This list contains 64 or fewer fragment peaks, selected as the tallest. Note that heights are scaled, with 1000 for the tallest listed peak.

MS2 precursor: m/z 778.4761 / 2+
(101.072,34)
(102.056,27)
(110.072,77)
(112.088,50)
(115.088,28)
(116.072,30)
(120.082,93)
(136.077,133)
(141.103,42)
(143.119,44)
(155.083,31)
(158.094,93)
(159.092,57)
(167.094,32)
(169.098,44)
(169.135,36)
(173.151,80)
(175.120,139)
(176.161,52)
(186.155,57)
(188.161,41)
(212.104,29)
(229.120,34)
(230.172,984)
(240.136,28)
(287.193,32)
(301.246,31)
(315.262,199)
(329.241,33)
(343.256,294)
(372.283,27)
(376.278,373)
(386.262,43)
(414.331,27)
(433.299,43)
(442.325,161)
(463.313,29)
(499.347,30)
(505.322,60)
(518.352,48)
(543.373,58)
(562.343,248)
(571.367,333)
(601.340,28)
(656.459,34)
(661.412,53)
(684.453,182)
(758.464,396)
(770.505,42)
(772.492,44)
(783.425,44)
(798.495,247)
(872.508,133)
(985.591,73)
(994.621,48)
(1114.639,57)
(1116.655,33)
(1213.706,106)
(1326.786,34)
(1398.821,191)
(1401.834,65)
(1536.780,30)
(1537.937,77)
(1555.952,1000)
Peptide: [+229.1629]-IVELNPVGEK[+229.1629]
How sure: firm, 99%
Molecular formula: C65[13C]8H124N14[15N]2O20; Cleavages seen: 9 of 9; From protein: Protein GrpE (grpE, Q0KCJ3); Protein positions: 130-139; Measured neutral mass: 1554.938 Da
Interpreted peaks:
m/z 376.28: y1
m/z 505.32: y2
m/z 562.34: y3
m/z 661.41: y4
m/z 758.46: y5
m/z 872.51: y6
m/z 985.59: y7
m/z 1114.64: y8
m/z 1213.71: y9
m/z 343.26: b1
m/z 442.33: b2
m/z 571.37: b3
m/z 684.45: b4
m/z 798.50: b5
m/z 994.62: b7
m/z 315.26: a1
m/z 414.33: a2
m/z 543.37: a3
m/z 656.46: a4
m/z 770.51: a5
m/z 1555.95: p
m/z 212.10: internal NP
m/z 229.12: internal VE
m/z 102.06: imm. E
m/z 230.17: tag ion

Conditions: Biological source: Cupriavidus necator H16. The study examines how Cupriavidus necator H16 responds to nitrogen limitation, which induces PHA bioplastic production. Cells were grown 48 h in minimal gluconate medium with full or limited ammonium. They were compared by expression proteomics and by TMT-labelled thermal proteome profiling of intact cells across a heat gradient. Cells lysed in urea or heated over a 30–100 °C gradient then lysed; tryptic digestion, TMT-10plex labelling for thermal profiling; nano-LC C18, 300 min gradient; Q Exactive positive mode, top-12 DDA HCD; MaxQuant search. Sample details: strain: H16; material: cells. Peptides were generated by digestion with trypsin. The instrument was Q Exactive. Multiply charged fragments may be listed at their singly charged m/z, since the data were charge-deconvoluted.